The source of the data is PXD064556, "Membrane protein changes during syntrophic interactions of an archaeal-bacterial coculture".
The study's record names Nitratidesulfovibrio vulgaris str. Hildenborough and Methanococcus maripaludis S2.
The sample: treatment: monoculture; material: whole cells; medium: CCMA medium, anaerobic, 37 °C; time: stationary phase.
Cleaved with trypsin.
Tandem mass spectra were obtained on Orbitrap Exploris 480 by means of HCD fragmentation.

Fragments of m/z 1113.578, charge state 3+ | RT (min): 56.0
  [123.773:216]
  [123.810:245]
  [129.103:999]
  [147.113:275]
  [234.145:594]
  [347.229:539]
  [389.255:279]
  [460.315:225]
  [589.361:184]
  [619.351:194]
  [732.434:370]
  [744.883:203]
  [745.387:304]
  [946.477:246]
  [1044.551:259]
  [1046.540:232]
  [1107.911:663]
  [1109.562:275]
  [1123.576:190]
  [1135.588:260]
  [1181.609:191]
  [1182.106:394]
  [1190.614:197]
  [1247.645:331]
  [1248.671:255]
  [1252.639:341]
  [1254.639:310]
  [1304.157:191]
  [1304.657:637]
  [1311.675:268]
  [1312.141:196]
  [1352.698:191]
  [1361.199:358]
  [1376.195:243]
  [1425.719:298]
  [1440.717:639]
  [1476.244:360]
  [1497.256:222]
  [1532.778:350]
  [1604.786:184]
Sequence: KFLTELNMSAITVSSIDHVEYELEEILSK 99%
Formula: C149H240N34O50S
Calculated monoisotopic mass: 3337.7003 Da
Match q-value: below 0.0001
Taxon: Methanococcus maripaludis
Precursor neutral mass: 3337.712 Da
Residues whose order the peaks leave open: K1-L3, T4-E5, N7-M8, S9-A10, T12-D17, H18-V19, Y21-E22, L23-E24
Assignments: 129.103 is y_1-H2O; 1107.911 is precursor-NH3+++; 234.145 is y_2; 347.229 is y_3; 1182.106 is y_21++ isotope; 732.434 is b_6; 1252.639 is y_10; 1254.639 is b_22++; 745.387 is y_12++ isotope; 389.255 is b_3; 147.113 is y_1; 1135.588 is b_10; 1248.671 is b_11; 1046.540 is b_9-H2O; 460.315 is y_4; 744.883 is y_12++; 619.351 is b_5; 1181.609 is y_21++; 1304.157 is y_23++; 1123.576 is y_9; 589.361 is y_5